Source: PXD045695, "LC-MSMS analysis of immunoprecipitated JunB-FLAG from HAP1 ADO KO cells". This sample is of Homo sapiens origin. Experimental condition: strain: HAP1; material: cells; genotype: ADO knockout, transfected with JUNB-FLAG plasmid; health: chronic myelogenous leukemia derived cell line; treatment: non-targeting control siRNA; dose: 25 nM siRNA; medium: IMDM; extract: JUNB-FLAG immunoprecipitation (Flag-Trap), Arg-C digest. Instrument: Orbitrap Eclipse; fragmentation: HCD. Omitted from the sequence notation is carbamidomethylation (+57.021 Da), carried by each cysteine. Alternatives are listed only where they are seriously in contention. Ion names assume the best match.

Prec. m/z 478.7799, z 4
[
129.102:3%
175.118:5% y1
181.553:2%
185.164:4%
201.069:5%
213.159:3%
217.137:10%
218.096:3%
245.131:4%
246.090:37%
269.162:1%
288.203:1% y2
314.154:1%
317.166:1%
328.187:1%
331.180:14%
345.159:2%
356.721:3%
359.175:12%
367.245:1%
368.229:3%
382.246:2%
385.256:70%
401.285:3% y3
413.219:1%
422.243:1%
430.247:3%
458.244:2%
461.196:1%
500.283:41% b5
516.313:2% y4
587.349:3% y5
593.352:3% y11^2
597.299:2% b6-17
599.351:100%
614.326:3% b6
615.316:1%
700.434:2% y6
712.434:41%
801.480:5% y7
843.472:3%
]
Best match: KVQSGNINAAKTIADIIR
Estimated confidence: almost certain
Modifications: none; Elemental formula: C82H146N26O26; Calculated monoisotopic mass: 1911.0902 Da; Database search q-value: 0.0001; Protein: T-complex protein 1 subunit gamma (CCT3, P49368); Residues the ladder does not order: K1-G5, N8-K11
Probable co-eluting peptide: GGMIVDPLR, charge 2, m/z 479.26; its peaks: 246.09 (b3), 359.18 (b4), 385.26 (y3), 458.24 (b5), 599.35 (y5), 712.43 (y6), 843.47 (y7)